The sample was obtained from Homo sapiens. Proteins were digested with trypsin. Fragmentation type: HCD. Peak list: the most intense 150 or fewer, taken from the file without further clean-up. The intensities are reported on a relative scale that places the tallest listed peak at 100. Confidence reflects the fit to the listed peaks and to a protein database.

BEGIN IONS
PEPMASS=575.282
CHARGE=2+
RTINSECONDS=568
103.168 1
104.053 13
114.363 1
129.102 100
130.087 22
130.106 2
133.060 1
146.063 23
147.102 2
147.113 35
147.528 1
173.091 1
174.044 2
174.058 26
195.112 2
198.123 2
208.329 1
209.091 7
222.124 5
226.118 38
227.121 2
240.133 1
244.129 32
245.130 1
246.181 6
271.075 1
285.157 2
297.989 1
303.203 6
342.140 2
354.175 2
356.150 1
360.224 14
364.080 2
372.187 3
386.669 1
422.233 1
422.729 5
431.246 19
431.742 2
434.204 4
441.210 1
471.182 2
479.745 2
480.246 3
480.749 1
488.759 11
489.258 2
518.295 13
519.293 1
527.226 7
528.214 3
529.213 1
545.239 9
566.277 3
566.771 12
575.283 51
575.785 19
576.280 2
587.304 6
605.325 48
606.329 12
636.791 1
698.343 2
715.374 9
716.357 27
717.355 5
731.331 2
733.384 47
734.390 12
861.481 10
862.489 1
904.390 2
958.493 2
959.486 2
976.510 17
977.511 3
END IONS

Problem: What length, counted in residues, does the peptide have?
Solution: It has 11 residues.

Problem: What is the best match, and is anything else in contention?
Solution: (ac)-MDKQSSAGGVK
Posterior probability: 0.99

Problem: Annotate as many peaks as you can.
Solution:
ion	m/z
imm. M	104.053
y1-H2O	129.102
y1-NH3	130.087
y1-H2O isotope	130.106
a1	146.063
y1	147.113
b1	174.058
internal DK	244.129
internal DK isotope	245.130
y2	246.181
b2-H2O	271.075
internal AGGV	285.157
y3	303.203
y4	360.224
internal DKQ	372.187
b7-H2O^2+	386.669
y9-H2O^2+	422.233
y9-NH3^2+	422.729
y9^2+	431.246
y10-H2O^2+	479.745
y10-NH3^2+	480.246
y10-NH3^2+ isotope	480.749
y10^2+	488.759
y10^2+ isotope	489.258
y6	518.295
b4-H2O	527.226
b4-NH3	528.214
b4-NH3 isotope	529.213
b4	545.239
precursor-H2O^2+	566.277
precursor-NH3^2+	566.771
precursor^2+	575.283
precursor^2+ isotope	575.785
y7	605.325
y7 isotope	606.329
y8-H2O	715.374
y8-NH3	716.357
y8-NH3 isotope	717.355
y8	733.384
y8 isotope	734.390
y9	861.481
y9 isotope	862.489
b9	904.390
y10-H2O	958.493
y10	976.510
y10 isotope	977.511

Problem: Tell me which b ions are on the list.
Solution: b1, b4 and b9.

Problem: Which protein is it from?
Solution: Sperm protein associated with the nucleus on the X chromosome A (SPANXA1, Q9NS26), residues 1 to 11 (other genes whose proteins hold it: 2).

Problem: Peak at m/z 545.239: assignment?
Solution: The peak at m/z 545.239 belongs to b4, i.e. the first 4 residues (MDKQ), charge 1+.

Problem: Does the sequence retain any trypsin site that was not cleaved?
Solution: The count is 1, after K3.